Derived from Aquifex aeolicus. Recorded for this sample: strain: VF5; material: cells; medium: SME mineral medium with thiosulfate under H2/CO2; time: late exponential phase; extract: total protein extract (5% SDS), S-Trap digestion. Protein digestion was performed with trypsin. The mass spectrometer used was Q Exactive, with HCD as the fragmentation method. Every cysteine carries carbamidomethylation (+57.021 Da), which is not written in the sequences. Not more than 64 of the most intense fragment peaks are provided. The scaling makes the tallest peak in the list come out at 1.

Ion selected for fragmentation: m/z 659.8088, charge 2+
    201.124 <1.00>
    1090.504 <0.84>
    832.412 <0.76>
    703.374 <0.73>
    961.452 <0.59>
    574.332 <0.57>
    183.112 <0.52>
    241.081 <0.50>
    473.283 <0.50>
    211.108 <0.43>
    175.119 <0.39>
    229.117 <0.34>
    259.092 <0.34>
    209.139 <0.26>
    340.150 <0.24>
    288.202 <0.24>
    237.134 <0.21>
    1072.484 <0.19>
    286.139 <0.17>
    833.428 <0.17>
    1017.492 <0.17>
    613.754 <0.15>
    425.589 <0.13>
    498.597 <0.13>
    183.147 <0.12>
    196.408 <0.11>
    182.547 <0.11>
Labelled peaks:
y1 175.119
y2 288.202
y4 473.283
y5 574.332
y6 703.374
y7 832.412
y8 961.452
y9 1090.504
b2 229.117
y9-H2O 1072.484
b2-H2O 211.108
b3-H2O 340.150
a2 201.124
int EE-H2O 241.081
int EE 259.092
Rank 1: EVEEEETGQLR (near certain)
Molecular formula: C53H87N15O24; Intensity explained: 77%; Bond coverage: 8 of 10; From protein: Ferrous iron transport protein B (feoB, O67296); Location: 615-625; Taxon: Aquifex aeolicus; Order taken from the database: E1-V2, G8-Q9